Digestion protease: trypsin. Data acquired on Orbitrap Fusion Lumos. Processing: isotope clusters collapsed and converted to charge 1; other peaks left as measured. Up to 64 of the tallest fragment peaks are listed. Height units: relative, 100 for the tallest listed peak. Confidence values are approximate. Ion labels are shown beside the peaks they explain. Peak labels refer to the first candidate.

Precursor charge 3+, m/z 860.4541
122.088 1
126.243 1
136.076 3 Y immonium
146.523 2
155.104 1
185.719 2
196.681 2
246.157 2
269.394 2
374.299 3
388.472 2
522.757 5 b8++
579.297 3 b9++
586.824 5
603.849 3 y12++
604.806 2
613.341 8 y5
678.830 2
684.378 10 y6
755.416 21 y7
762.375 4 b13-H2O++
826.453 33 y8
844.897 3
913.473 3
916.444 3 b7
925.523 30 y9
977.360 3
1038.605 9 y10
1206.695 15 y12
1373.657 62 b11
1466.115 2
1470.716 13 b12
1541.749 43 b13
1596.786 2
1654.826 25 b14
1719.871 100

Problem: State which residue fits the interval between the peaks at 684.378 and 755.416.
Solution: Observed difference: 71.038. Matching residue: alanine (A). Residue mass: 71.037.

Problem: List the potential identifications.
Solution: YELHHHVQITDPAIVAAATLSHR (confidence 0.99)